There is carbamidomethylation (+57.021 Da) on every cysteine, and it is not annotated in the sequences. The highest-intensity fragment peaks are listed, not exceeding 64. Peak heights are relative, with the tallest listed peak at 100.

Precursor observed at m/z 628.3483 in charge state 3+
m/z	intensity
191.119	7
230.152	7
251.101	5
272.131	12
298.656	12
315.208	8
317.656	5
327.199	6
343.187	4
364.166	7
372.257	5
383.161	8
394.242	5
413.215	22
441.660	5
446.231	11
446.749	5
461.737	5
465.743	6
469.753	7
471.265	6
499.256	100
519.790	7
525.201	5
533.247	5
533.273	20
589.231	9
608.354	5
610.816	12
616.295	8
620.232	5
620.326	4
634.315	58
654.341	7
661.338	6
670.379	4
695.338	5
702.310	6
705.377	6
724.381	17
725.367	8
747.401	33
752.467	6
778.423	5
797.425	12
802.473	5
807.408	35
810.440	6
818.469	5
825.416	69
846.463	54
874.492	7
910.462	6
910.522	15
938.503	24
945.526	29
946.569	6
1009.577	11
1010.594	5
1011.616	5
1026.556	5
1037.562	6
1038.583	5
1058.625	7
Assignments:
| m/z | ion |
|---|---|
| 272.131 | b2 |
| 298.656 | b6²⁺ |
| 317.656 | y6²⁺ |
| 383.161 | b4-NH3 |
| 413.215 | b8²⁺ |
| 446.231 | y4 |
| 469.753 | b9²⁺ |
| 471.265 | a5 |
| 499.256 | b5 |
| 533.273 | y5 |
| 616.295 | y6-H2O |
| 634.315 | y6 |
| 724.381 | b7 |
| 747.401 | y7 |
| 797.425 | b16-H2O²⁺ |
| 807.408 | b8-H2O |
| 825.416 | b8 |
| 846.463 | y8 |
| 938.503 | b9 |
| 945.526 | y9 |
| 1009.577 | a10 |
| 1037.562 | b10 |
| 1058.625 | y10 |
Top hit: RN(+0.98)AGVPQTLVVITSSSPR [95%]
Modifications: deamidation on N2
Chemical formula: C80H139N25O27
Precursor mass error: -2.2 ppm
From protein: Collagen alpha-5(VI) chain (Col6a5, A6H584)
Stretches of unproven order: R1-N2, A3-V5, S15-R18

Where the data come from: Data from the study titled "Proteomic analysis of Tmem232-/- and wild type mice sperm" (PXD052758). The specimen is from Mus musculus. Conditions of this sample: material: sperm from caudal epididymis; time: 8 weeks old; multiplexed genotypes: Tmem232 knockout and wild type. The peptides result from digestion with trypsin. Instrument = timsTOF Pro. Processing: isotope clusters collapsed and converted to charge 1; other peaks left as measured.